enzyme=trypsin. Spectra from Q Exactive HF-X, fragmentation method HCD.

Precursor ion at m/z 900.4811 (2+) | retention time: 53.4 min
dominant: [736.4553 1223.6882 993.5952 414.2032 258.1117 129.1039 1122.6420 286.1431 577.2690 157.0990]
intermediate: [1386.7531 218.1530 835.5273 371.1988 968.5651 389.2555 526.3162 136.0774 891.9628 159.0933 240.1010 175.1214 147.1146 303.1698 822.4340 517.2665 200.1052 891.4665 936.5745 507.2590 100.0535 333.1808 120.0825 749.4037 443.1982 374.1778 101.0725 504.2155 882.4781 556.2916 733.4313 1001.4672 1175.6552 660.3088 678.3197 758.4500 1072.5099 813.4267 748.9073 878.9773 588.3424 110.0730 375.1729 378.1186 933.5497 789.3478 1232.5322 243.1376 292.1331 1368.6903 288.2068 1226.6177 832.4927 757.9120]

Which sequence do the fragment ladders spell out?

The precursor is at m/z 900.4811, its charge is 2+, and its neutral mass is 1798.948 Da.

The y-ion series, read from the C-terminus, with a start of 19.018 (water plus a proton):
y1 175.1214: +156.1036 = R
y2 288.2068: +113.0854 = L/I
y3 389.2555: +101.0487 = T
y4 526.3162: +137.0607 = H
y6 736.4553: +210.1391 = a mass that would fit L/I + P
y7 835.5273: +99.0720 = V
y8 936.5745: +101.0472 = T
y9 993.5952: +57.0207 = G
y10 1122.6420: +129.0468 = E
y11 1223.6882: +101.0462 = T
y12 1386.7531: +163.0649 = Y
Last y ion to whole peptide (MH+): 413.20 = a gap of unknown composition

The b series goes from the N-terminus, and its starting value is a proton (1.007):
b 157.0990: +156.0917 = a mass that would fit R, or G + V
b 286.1431: +129.0441 = E
b 414.2032: +128.0601 = Q
b 577.2690: +163.0658 = Y
b 678.3197: +101.0507 = T

Combined: (156.0917 Da)EQYTEGTV(210.1391 Da)HTLR. These steps give only the mass of each gap. Mass does not tell L from I, so L stands for either.

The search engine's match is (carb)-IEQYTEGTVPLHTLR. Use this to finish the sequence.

(carb)-I accounts for the 156.0917 gap (calc. 156.090).
PL accounts for the 210.1391 gap (calc. 210.137).
Whole peptide: calculated 1798.921 Da, measured 1798.948.

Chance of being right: 0.90
Fragment assignments: 101.0725 = imm. Q, 110.0730 = imm. H, 129.1039 = a(1), 136.0774 = imm. Y, 157.0990 = b(1), 175.1214 = y(1), 240.1010 = EQ-H2O internal, 258.1117 = EQ internal, 286.1431 = b(2), 288.2068 = y(2), 292.1331 = QY internal, 389.2555 = y(3), 414.2032 = b(3), 526.3162 = y(4), 577.2690 = b(4), 660.3088 = b(5)-H2O, 678.3197 = b(5), 736.4553 = y(6), 748.9073 = y(13)-H2O++, 749.4037 = y(13)-NH3++, 757.9120 = y(13)++, 789.3478 = b(6)-H2O, 813.4267 = b(14)++, 822.4340 = y(14)++, 835.5273 = y(7), 891.4665 = p-H2O++, 891.9628 = p-NH3++, 936.5745 = y(8), 993.5952 = y(9), 1122.6420 = y(10), 1223.6882 = y(11), 1386.7531 = y(12)